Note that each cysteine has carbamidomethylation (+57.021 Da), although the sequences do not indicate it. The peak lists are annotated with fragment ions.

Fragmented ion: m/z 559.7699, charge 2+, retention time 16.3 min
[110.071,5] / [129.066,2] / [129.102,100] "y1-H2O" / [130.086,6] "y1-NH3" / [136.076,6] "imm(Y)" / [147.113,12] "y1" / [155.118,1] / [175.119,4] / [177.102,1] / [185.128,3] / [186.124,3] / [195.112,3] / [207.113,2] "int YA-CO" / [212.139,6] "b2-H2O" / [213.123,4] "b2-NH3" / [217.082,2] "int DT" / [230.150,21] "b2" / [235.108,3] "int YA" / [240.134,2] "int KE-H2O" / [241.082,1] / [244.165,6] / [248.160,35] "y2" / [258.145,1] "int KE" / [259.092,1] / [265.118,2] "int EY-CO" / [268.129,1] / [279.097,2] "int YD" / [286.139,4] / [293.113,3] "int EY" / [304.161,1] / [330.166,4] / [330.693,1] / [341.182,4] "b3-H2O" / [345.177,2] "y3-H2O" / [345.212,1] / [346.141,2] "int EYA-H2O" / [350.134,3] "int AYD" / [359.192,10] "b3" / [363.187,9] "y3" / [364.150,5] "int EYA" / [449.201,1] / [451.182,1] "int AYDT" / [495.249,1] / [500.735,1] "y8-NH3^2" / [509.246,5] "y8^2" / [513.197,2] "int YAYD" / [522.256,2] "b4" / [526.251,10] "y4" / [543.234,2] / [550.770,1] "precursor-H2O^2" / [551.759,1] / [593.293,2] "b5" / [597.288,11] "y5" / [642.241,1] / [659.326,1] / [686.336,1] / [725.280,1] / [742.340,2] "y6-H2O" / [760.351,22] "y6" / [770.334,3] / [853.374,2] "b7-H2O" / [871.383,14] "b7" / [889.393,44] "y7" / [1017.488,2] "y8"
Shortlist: {"TKEYAYDTK": "99%"}
Formula: C50H75N11O18; Monoisotopic mass: 1117.5292 Da; Explained intensity: 86%; Cleavages seen: 8 of 8; Protein: Maturation protein pPM32 (PM32, I1M222); Location: 125-133; Organism: Glycine max; Order not fixed by the main ion series: none

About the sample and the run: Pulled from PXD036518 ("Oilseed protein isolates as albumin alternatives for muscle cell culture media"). Recorded for this sample: organism: Glycine max; material: soybean protein isolate; extract: alkaline extraction, acid precipitation, soluble at pH 7.2, ultrafiltration 3 kDa. Peptides were produced with trypsin as the protease. Acquired on Orbitrap Exploris 480 with HCD.